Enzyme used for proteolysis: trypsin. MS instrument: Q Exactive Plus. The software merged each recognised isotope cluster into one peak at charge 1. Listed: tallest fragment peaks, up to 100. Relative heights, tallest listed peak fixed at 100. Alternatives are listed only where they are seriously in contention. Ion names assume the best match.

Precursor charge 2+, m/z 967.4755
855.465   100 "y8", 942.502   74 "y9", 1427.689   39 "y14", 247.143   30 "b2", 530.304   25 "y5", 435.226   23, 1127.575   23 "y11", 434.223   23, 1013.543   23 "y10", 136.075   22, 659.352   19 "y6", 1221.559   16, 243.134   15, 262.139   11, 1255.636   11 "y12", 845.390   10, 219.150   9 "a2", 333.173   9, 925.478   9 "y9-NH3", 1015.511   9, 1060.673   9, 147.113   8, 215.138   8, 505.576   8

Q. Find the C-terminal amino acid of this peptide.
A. The residue is arginine (R).

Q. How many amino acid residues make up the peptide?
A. It has 18 residues.

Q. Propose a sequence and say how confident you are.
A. FVIM[+15.9949]GDQNASPVEGNAIR [99%]

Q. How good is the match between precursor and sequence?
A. The computed m/z is 967.4755; the error is therefore 0.0 ppm.

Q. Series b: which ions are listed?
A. b2.

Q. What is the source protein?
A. Endonuclease/Exonuclease/phosphatase family protein (SAMN05444388_104172, A0A1M5MGS0), residues 284 to 301.

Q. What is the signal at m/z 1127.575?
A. That's y11 at m/z 1127.575, in other words the last 11 residues (NASPVEGNAIR), charge 1+.